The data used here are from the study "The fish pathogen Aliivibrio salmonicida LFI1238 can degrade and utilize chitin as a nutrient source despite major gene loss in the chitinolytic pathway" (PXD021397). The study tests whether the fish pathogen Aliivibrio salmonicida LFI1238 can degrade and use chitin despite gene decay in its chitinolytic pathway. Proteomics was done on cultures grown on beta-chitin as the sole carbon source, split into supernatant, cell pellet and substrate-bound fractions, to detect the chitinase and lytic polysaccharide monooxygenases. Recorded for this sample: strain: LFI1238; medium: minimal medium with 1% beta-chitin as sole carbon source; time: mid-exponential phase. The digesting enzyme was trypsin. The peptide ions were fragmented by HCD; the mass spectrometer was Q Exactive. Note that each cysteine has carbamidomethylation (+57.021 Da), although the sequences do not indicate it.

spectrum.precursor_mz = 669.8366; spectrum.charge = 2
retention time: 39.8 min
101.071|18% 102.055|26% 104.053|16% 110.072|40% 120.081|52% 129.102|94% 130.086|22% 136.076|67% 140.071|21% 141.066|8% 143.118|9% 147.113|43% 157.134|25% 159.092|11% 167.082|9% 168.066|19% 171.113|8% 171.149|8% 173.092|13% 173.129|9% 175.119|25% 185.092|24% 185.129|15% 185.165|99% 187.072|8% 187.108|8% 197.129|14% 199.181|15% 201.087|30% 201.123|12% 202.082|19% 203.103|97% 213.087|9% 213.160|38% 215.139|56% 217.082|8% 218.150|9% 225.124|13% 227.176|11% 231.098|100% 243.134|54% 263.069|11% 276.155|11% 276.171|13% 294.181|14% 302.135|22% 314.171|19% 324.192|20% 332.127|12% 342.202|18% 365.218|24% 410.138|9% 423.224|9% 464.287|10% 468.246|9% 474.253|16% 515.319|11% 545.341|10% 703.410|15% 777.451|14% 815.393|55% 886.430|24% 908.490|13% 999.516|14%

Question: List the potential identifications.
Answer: TEAEMAELVAFK, probability 99%

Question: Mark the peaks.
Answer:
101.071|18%[?] 102.055|26%[E immonium] 104.053|16%[M immonium] 110.072|40%[?] 120.081|52%[F immonium] 129.102|94%[y(1)-H2O] 130.086|22%[y(1)-NH3] 136.076|67%[?] 140.071|21%[?] 141.066|8%[?] 143.118|9%[?] 147.113|43%[y(1)] 157.134|25%[?] 159.092|11%[?] 167.082|9%[?] 168.066|19%[?] 171.113|8%[?] 171.149|8%[?] 173.092|13%[?] 173.129|9%[?] 175.119|25%[?] 185.092|24%[?] 185.129|15%[?] 185.165|99%[?] 187.072|8%[?] 187.108|8%[?] 197.129|14%[?] 199.181|15%[?] 201.087|30%[?] 201.123|12%[?] 202.082|19%[?] 203.103|97%[a(2)] 213.087|9%[b(2)-H2O] 213.160|38%[?] 215.139|56%[?] 217.082|8%[?] 218.150|9%[?] 225.124|13%[?] 227.176|11%[?] 231.098|100%[b(2)] 243.134|54%[?] 263.069|11%[?] 276.155|11%[?] 276.171|13%[y(2)-H2O] 294.181|14%[y(2)] 302.135|22%[b(3)] 314.171|19%[internal AEL] 324.192|20%[internal ELV-H2O] 332.127|12%[internal AEM] 342.202|18%[internal ELV] 365.218|24%[y(3)] 410.138|9%[?] 423.224|9%[?] 464.287|10%[y(4)] 468.246|9%[?] 474.253|16%[?] 515.319|11%[?] 545.341|10%[?] 703.410|15%[?] 777.451|14%[y(7)] 815.393|55%[?] 886.430|24%[?] 908.490|13%[y(8)] 999.516|14%[?]

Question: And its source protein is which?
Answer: Glucose-6-phosphate isomerase (pgi, B6ELK8), residues 451 to 462.

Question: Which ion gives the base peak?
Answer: The signal at m/z 231.098 corresponds to b(2), namely the first 2 residues (TE), charge 1+.

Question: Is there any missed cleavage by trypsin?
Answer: Zero.